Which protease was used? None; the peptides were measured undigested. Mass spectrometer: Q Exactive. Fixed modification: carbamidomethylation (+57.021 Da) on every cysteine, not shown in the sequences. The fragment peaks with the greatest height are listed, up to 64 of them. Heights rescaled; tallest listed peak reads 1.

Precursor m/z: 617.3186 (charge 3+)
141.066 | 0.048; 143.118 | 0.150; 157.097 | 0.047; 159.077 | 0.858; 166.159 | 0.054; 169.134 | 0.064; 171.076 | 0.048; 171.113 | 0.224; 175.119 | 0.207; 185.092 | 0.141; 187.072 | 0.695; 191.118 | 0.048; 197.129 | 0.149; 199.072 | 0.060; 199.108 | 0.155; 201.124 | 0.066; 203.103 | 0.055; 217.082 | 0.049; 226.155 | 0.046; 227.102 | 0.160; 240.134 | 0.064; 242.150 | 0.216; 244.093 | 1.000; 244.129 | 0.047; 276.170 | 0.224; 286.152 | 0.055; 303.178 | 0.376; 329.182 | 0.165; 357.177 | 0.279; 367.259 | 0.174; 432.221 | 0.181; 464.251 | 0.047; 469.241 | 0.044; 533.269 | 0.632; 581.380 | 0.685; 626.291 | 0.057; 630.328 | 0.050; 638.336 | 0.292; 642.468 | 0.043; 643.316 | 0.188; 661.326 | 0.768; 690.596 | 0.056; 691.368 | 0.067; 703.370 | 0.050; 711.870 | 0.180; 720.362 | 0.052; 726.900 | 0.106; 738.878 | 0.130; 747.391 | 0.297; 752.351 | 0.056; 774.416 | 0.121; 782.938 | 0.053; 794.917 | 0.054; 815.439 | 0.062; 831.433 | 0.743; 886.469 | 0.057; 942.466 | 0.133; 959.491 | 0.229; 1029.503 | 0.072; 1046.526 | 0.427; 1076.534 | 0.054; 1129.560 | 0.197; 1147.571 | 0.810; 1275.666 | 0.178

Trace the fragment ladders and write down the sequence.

The neutral mass is 1848.934 Da for the 3+ precursor at m/z 617.3186.

y series, reading in from the C-terminus, initial value water plus a proton (19.018):
y1 175.119: +156.101 = R
y2 303.178: +128.059 = Q
y3 432.221: +129.043 = E
y4 533.269: +101.048 = T
y5 661.326: +128.057 = Q
y6 774.416: +113.090 = L/I
y7 831.433: +57.017 = G
y8 959.491: +128.058 = Q
y9 1046.526: +87.035 = S
y10 1147.571: +101.045 = T
y11 1275.666: +128.095 = K
From the last y ion up to MH+: 574.28 = residues not identified by this step

b series, read from the N-terminus, beginning at a proton (1.007):
b ion 187.072: +186.065 = possibly W, or A + D, or E + G
b ion 244.093: +57.021 = G
b ion 357.177: +113.084 = L/I
b ion 1076.534: +719.357 = residues not identified by this step

b 357.177 plus y 1275.666 differs from the neutral mass plus two protons by 218.11 = possibly A + F

Sequence with mass gaps: [186.065 Da]GL[218.11 Da]KTSQGLQTEQR. Read L as L or I.

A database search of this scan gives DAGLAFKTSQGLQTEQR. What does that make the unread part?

The gap of 186.065 is DA, calculated 186.064.
The gap of 218.11 is AF, calculated 218.106.
Whole peptide: calculated 1848.933 Da, measured 1848.934.

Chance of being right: 99%
Matched peaks:
143.118 → internal GL-CO
159.077 → a(2)
171.113 → internal GL
175.119 → y(1)
187.072 → b(2)
242.150 → internal LQ
244.093 → b(3)
276.170 → internal FK
286.152 → y(2)-NH3
303.178 → y(2)
329.182 → a(4)
357.177 → b(4)
432.221 → y(3)
464.251 → internal FKTS
533.269 → y(4)
638.336 → y(11)++
643.316 → y(5)-H2O
661.326 → y(5)
711.870 → y(12)++
738.878 → y(13)-NH3++
747.391 → y(13)++
774.416 → y(6)
831.433 → y(7)
942.466 → y(8)-NH3
959.491 → y(8)
1029.503 → y(9)-NH3
1046.526 → y(9)
1076.534 → b(11)
1129.560 → y(10)-H2O
1147.571 → y(10)
1275.666 → y(11)